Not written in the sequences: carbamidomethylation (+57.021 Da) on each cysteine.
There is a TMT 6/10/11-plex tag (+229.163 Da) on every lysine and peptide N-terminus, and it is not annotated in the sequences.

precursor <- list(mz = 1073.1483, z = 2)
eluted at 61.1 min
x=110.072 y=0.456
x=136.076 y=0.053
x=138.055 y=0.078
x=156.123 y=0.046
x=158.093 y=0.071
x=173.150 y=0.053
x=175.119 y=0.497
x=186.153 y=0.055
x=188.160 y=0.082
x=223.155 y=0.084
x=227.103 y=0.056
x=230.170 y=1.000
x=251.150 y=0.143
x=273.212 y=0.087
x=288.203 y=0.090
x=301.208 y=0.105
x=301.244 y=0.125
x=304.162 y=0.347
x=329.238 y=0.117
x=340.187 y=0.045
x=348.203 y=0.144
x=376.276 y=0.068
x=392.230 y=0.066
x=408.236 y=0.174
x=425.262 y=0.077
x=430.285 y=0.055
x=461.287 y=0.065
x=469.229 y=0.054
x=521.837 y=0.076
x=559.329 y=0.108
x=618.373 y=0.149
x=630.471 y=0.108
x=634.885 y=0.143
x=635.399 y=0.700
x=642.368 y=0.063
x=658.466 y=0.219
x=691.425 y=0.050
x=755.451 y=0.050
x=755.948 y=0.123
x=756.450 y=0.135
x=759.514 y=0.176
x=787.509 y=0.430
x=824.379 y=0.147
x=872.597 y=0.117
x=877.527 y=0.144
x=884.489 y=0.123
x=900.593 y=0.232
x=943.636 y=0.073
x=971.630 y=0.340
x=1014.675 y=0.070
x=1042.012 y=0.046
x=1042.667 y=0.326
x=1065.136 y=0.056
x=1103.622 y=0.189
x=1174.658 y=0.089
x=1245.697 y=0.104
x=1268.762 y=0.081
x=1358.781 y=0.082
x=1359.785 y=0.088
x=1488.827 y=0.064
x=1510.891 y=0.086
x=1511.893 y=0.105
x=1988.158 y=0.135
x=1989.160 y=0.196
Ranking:
1. AKEIAAPELEPLHLR (0.99)
PTMs: only the fixed ones | Backbone bonds with an ion: 12 of 14 | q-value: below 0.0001 | Protein: Titin (Ttn, A2ASS6) | Residues: 1675-1689 | Species: Mus musculus | Observed mass: 2144.282 Da
Annotated peaks: 110.072 -> imm(H) | 158.093 -> y1-17 | 175.119 -> y1 | 223.155 -> LH-28 internal | 227.103 -> PE internal | 230.170 -> whole tag | 251.150 -> LH internal | 273.212 -> a1 | 288.203 -> y2 | 301.208 -> b1 | 340.187 -> PEL internal | 348.203 -> PLH internal | 408.236 -> y3-17 | 425.262 -> y3 | 461.287 -> PLHL internal | 469.229 -> PELE internal | 618.373 -> y5-17 | 630.471 -> a2 | 634.885 -> b8^2 | 635.399 -> y5 | 658.466 -> b2 | 691.425 -> b9^2 | 755.948 -> b10^2 | 756.450 -> b10^2 iso1 | 759.514 -> a3 | 787.509 -> b3 | 872.597 -> a4 | 877.527 -> y7 | 900.593 -> b4 | 943.636 -> a5 | 971.630 -> b5 | 1014.675 -> a6 | 1042.667 -> b6 | 1103.622 -> y9 | 1174.658 -> y10 | 1245.697 -> y11 | 1268.762 -> b8 | 1358.781 -> y12 | 1359.785 -> y12 iso1 | 1510.891 -> b10 | 1511.893 -> b10 iso1

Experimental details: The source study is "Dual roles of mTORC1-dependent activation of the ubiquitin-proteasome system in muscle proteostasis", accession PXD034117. The material is from Mus musculus. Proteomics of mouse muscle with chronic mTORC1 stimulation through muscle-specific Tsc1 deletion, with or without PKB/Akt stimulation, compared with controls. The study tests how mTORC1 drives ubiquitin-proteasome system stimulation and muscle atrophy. The sample: material: skeletal muscle. The digestion used trypsin. Mass spectrometer: Q Exactive HF.